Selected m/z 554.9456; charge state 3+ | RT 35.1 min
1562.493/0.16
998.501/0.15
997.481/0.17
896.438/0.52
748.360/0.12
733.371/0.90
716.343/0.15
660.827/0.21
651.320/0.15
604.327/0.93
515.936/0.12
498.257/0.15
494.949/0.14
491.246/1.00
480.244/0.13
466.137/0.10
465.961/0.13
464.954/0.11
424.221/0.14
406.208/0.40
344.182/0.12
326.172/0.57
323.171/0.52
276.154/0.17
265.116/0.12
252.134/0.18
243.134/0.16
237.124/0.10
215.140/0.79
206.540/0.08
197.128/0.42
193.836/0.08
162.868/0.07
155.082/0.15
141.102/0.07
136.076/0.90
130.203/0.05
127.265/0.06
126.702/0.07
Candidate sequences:
#1 EITPGPATYEISQEK (99%)
Modified residues: none
Error: +0.1 ppm
Intensity explained: 76%
Organism: Homo sapiens
Order not shown by the fragments: E1-I2, P4-G5, P6-A7, S12-Q13, E14-K15
Annotated peaks:
y2: 276.154
y4: 491.246
y5: 604.327
y6: 733.371
y7: 896.438
y8: 997.481
b2: 243.134
b3: 344.182
b5: 498.257
y4-H2O++: 237.124
y6-NH3: 716.343
y12-H2O++: 651.320
b3-H2O: 326.172
b5-H2O: 480.244
a2: 215.140
int PG: 155.082
int PGP: 252.134
int TY: 265.116
int PGPA: 323.171
int PGPAT: 424.221
Y immonium: 136.076

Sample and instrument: Taxonomy: Homo sapiens. Digestion enzyme: trypsin. The data were collected using HCD fragmentation.